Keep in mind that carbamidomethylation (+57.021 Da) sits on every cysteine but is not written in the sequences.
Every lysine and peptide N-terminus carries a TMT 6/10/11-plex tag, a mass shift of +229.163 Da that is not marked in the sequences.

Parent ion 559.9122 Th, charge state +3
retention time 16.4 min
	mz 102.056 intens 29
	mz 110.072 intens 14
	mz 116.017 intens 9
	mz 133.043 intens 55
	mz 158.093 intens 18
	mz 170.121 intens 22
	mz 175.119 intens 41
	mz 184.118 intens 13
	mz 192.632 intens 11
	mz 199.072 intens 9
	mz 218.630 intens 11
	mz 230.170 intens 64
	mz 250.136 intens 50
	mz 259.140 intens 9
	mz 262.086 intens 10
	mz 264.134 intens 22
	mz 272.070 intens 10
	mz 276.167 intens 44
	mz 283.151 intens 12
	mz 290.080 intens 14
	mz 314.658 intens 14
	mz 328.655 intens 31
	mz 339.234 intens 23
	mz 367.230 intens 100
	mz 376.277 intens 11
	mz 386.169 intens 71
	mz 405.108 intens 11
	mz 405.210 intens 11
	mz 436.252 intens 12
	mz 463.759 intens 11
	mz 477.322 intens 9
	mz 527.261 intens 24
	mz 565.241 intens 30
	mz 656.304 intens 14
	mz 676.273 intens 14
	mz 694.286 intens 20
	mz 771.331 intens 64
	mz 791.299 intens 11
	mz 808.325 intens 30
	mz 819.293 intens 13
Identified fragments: immonium E at 102.056 | immonium H at 110.072 | immonium C(cam) at 133.043 | y1-NH3 at 158.093 | y1 at 175.119 | b1²⁺ at 184.118 | whole tag at 230.170 | y2-NH3 at 259.140 | internal-CE-CO at 262.086 | b2²⁺ at 264.134 | internal-CE-H2O at 272.070 | y2 at 276.167 | internal-CE at 290.080 | b3²⁺ at 328.655 | a1 at 339.234 | b1 at 367.230 | b4²⁺ at 386.169 | internal-CED at 405.108 | y3 at 405.210 | b2 at 527.261 | y4 at 565.241 | b3 at 656.304 | y5-H2O at 676.273 | y5 at 694.286 | b4 at 771.331 | y6-NH3 at 791.299 | y6 at 808.325
Potential peptides:
1) HCEDVNECETR (99%)
Modified residues: only the fixed ones; Elemental formula: C62[13C]4H105N20[15N]O26S2; Error: +3.7 ppm; Explained intensity: 80%; Backbone bonds with an ion: 10 of 10; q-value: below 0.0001; From protein: Fibulin-2 (Fbln2, P37889); Location: 977-987; Organism: Mus musculus; Observed mass: 1676.715 Da; Order not shown by the fragments: none

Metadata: The sample was taken from Mus musculus. Experimental condition: material: skeletal muscle. The digest was prepared with trypsin. Tandem mass spectra were obtained on Q Exactive HF.